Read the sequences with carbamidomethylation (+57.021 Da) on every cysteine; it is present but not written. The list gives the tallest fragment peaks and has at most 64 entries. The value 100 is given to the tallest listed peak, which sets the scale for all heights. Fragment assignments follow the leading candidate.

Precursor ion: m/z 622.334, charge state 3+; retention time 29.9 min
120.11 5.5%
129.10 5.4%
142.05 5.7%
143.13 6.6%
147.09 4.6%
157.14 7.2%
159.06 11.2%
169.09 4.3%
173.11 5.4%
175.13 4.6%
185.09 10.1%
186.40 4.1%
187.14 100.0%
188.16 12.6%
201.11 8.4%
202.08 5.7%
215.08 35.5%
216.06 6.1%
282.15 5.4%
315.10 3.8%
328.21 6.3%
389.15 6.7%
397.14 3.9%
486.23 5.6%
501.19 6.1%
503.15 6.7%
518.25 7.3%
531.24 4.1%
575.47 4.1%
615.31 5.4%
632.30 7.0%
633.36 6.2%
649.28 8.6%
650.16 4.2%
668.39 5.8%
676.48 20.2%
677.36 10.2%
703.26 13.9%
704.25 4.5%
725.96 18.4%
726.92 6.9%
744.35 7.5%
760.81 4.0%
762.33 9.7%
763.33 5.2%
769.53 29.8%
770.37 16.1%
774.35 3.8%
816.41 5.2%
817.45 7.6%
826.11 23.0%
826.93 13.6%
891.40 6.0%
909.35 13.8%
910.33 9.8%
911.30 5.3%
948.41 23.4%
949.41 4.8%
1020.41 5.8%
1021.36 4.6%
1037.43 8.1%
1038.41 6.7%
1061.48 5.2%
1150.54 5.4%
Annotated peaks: 147.09 -> y1 | 389.15 -> y3 | 518.25 -> y4 | 649.28 -> y5 | 762.33 -> y6 | 909.35 -> y7 | 1037.43 -> y8 | 1150.54 -> y9 | 676.48 -> y11++ | 725.96 -> y12++ | 769.53 -> y13++ | 826.11 -> y14++ | 215.08 -> b2 | 328.21 -> b3 | 501.19 -> y4-NH3 | 744.35 -> y6-H2O | 891.40 -> y7-H2O | 397.14 -> b4-H2O | 187.14 -> a2 | 486.23 -> a5 | 120.11 -> Imm-F | 650.16 -> y5 iso1 | 763.33 -> y6 iso1 | 910.33 -> y7 iso1 | 1038.41 -> y8 iso1
Call: DVLSVSNLQFLMENKK [99%]
Modifications: none
Molecular formula: C82H137N21O26S
Calculated mass: 1863.9764 Da
Intensity explained: 56%
Protein match: Signal recognition particle 19 kDa protein (Srp19, P49963)
Measured neutral mass: 1863.980 Da

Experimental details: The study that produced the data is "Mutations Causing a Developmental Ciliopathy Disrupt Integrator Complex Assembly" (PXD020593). Species listed for the study: Drosophila melanogaster and Homo sapiens. Recorded for this sample: strain: S2. Enzyme: trypsin. Recorded on Orbitrap Fusion. Fragment masses are of low resolution, good to about 0.5 m/z.